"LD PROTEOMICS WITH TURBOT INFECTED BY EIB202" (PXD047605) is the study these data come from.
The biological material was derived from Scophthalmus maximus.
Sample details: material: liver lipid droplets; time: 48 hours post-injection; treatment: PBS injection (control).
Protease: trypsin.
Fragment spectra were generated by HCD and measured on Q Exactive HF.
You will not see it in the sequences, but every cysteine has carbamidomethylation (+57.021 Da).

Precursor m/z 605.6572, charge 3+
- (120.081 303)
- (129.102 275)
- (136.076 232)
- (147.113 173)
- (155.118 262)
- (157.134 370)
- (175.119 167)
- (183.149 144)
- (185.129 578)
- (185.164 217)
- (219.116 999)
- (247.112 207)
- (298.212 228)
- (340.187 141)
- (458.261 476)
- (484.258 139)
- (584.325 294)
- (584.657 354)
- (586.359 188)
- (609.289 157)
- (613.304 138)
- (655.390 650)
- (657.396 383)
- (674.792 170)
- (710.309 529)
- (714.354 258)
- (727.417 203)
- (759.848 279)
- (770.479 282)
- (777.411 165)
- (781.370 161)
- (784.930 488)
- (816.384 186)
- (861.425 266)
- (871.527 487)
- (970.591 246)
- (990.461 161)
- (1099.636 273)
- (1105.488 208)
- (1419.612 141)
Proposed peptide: M(+15.99)VDGSPIEVTLAKPVDK, near certain, 99%
Chemical formula: C79H135N19O27S | Monoisotopic mass: 1813.9496 Da | Share of listed intensity explained: 56% | Bonds covered: 12 of 16 | Observed mass: 1813.950 Da | Order not shown by the fragments: M1-V2, G4-S5, P6-I7, P14-V15
Assigned peaks:
129.102: y1-H2O
147.113: y1
219.116: a2
247.112: b2
340.187: int(PIE)
458.261: y4
584.325: prec-CH4SO^3
584.657: prec-CH4SO^3 isotope
586.359: y5
655.390: y12^2
657.396: y6
727.417: y14^2
770.479: y7
777.411: b15^2
781.370: b8-CH4SO
784.930: y15^2
871.527: y8
970.591: y9
1099.636: y10
Further peaks fit a co-eluting peptide: IALVADQDEFTEATHR (3+), giving y1 175.119, b2 185.129, b3 298.212, y5 613.304, y6 714.354, y7 861.425, y8 990.461, y9 1105.488, y12 1419.612